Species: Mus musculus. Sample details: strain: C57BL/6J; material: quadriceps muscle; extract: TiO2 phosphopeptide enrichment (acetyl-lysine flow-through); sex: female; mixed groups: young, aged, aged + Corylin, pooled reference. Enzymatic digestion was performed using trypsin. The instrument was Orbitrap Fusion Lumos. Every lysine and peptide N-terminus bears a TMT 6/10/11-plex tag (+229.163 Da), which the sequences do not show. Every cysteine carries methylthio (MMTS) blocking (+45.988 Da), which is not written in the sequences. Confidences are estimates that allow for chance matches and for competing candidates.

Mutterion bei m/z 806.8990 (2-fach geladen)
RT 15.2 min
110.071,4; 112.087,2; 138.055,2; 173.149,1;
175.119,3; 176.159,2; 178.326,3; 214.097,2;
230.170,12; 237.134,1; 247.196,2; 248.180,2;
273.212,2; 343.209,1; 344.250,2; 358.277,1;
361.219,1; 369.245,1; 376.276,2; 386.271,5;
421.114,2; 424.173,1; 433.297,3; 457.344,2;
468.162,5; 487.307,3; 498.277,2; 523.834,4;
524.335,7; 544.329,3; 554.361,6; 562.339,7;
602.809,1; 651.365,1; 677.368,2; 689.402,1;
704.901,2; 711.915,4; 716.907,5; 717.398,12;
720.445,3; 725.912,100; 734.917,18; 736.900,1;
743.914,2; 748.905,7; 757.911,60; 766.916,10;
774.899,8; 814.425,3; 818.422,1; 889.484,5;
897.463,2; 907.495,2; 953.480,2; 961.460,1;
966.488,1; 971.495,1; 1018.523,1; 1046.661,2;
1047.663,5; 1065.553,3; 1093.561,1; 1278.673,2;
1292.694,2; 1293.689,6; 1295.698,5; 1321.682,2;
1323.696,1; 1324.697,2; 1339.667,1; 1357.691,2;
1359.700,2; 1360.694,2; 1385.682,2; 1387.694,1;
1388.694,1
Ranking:
* RVS(ph)M(ox)HDEGK [firm, 99%]
PTMs: phosphorylation on S3 and oxidation on M4; Monoisotopic mass: 1611.7846 Da; Share of listed intensity explained: 32%; Protein match: Titin (Ttn, A2ASS6); Observed mass: 1611.783 Da
Fragment matches: 110.071 imm H; 112.087 imm R-NH3; 230.170 tag ion; 358.277 a_1; 376.276 y_1; 386.271 b_1; 433.297 y_2; 457.344 a_2; 544.329 y_3-H2O; 554.361 b_3-H3PO4; 562.339 y_3; 677.368 y_4; 757.911 parent-H3PO4²⁺; 774.899 parent-CH4SO²⁺; 814.425 y_5; 897.463 y_6-CH4SO; 953.480 b_6-H3PO4; 961.460 y_6